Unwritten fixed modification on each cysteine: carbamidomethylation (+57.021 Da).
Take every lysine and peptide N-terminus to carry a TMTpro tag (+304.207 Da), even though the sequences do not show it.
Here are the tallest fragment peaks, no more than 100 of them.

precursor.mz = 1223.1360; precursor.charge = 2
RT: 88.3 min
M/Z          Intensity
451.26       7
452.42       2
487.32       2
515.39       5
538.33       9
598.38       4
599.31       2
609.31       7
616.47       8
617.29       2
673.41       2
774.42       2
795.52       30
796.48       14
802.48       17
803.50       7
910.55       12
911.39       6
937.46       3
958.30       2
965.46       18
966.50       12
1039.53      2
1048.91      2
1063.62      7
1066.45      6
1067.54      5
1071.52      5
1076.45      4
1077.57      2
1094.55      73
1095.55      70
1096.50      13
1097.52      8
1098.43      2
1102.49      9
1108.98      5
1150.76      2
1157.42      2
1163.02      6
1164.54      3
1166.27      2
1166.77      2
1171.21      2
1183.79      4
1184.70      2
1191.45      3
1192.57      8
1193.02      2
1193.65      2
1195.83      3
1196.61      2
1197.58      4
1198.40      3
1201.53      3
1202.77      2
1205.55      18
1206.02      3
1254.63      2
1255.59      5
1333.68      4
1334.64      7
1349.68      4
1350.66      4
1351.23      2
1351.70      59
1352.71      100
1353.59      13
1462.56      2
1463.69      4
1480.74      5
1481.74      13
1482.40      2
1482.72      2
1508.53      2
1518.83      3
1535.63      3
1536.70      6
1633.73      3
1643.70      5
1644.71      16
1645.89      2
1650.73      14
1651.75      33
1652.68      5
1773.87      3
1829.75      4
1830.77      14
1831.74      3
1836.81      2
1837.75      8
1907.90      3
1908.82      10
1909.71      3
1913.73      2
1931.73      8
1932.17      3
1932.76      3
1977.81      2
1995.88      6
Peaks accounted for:
451.26: y1 +K
538.33: y2 +S
609.31: y3 +A
795.52: y4 +W
910.55: y5 +D
1197.58: y7 +TW
1254.63: y8 +G
1351.70: y9 +P
1480.74: y10 +E
1643.70: y11 +Y
1829.75: y13 +GE
515.39: b2 +PL
616.47: b3 +T
673.41: b4 +G
802.48: b5 +E
965.46: b6 +Y
1094.55: b7 +E
1191.45: b8 +P
1349.68: b10 +GT
1535.63: b11 +W
1650.73: b12 +D
1836.81: b13 +W
1907.90: b14 +A
1333.68: y9-H2O
1334.64: y9-NH3
1463.69: y10-NH3
598.38: b3-H2O
1076.45: b7-H2O
487.32: a2
774.42: a5
937.46: a6
1066.45: a7
452.42: y1 iso1
599.31: b3-H2O iso1
617.29: b3 iso1
796.48: y4 iso1
803.50: b5 iso1
911.39: y5 iso1
966.50: b6 iso1
1077.57: b7-H2O iso1
1198.40: y7 iso1
Proposed peptide: PLTGEYEPGTWDWASK (confidence 99%)
Modified residues: only the fixed ones
Monoisotopic mass: 2444.2509 Da
Source protein: AclJ (KY5_0451, A0A291Q168)
Observed mass: 2444.257 Da

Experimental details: The sample originates from Streptomyces formicae. Recorded for this sample: material: whole-cell biomass; medium: SFM agar; time: 5 days growth. Enzymatic digestion was performed using trypsin. Instrument: Orbitrap Eclipse; fragmentation: CID. The fragment scans are low resolution (about ±0.5 m/z).